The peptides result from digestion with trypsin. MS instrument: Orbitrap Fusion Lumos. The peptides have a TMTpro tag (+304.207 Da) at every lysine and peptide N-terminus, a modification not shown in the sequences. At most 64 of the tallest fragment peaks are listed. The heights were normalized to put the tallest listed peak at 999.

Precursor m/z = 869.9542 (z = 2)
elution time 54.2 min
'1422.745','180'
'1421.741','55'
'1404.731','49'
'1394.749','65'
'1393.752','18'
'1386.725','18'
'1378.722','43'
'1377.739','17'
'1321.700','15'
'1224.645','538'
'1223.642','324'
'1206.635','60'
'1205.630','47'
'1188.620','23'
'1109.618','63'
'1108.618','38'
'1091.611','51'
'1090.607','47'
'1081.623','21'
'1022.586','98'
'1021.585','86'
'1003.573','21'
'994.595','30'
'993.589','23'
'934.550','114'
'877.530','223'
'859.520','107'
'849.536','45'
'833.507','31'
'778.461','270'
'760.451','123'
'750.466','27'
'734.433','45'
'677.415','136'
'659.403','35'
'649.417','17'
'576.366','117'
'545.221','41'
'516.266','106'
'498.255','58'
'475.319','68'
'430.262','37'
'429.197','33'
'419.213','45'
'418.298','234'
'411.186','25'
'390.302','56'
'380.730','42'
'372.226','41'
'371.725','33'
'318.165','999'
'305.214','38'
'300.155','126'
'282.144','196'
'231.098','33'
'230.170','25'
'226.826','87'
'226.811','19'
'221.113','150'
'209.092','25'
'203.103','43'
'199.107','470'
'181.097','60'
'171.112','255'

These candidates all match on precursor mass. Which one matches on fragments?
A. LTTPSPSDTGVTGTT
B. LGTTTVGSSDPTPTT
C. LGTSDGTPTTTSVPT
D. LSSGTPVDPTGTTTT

B, i.e. LGTTTVGSSDPTPTT. b and y ions matched: 2 for A, 15 for B, 3 for C and 2 for D.

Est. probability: 0.99
Assignments: internal PT-CO = 171.112, internal PT-H2O = 181.097, internal PT = 199.107, y2-H2O+ = 203.103, y2+ = 221.113, y3-H2O+ = 300.155, cleaved tag = 305.214, y3+ = 318.165, a1+ = 390.302, internal DPTP = 411.186, b1+ = 418.298, y4+ = 419.213, b2+ = 475.319, y5-H2O+ = 498.255, y5+ = 516.266, b3+ = 576.366, a4+ = 649.417, b4-H2O+ = 659.403, b4+ = 677.415, a5+ = 750.466, b5-H2O+ = 760.451, b5+ = 778.461, a6+ = 849.536, b6-H2O+ = 859.520, b6+ = 877.530, b7+ = 934.550, a8+ = 993.589, b8-H2O+ = 1003.573, b8+ = 1021.585, b8+ 13C = 1022.586, b9-H2O+ = 1090.607, b9-H2O+ 13C = 1091.611, b9+ = 1108.618, b10-H2O+ = 1205.630, b10-H2O+ 13C = 1206.635, b10+ = 1223.642, a12+ = 1393.752, b12+ = 1421.741